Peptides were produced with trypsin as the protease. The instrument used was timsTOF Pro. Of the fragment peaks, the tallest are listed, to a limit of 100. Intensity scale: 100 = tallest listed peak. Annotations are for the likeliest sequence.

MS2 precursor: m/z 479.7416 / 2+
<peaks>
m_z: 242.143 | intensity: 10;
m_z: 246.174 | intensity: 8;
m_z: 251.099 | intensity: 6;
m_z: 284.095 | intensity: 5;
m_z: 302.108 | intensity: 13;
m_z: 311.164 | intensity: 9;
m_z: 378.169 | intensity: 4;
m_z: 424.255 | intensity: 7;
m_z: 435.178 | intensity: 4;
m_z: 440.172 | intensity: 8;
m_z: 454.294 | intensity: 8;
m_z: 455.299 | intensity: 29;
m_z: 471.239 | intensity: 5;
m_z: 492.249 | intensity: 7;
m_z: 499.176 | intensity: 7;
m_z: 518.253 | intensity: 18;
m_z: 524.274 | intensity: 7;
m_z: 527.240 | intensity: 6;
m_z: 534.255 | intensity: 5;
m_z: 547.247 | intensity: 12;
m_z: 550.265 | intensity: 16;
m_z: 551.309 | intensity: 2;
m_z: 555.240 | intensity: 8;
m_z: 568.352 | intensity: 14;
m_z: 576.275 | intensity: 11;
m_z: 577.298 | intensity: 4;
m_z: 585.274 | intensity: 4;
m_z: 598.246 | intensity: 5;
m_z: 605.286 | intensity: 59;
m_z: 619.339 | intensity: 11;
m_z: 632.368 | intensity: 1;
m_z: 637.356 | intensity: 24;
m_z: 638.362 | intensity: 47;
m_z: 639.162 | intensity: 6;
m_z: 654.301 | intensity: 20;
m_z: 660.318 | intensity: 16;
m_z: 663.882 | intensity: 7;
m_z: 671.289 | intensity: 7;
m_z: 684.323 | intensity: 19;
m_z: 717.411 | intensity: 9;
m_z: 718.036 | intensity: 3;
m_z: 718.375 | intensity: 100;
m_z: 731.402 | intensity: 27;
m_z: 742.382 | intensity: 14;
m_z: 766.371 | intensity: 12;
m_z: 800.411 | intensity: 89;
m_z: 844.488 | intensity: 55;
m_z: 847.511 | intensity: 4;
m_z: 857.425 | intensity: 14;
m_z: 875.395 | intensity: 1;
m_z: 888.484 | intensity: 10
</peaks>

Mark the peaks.
p-NH3²⁺ 471.239
y4 524.274
y5-H2O 619.339
y5 637.356
y6 800.411
y7 857.425

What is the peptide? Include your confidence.
1) TGYIDYVK | 98%
Likely co-fragmented peptide: AGLLSVEDR (2+), giving y4 518.253, y5 605.286, y6 718.375, y8 888.484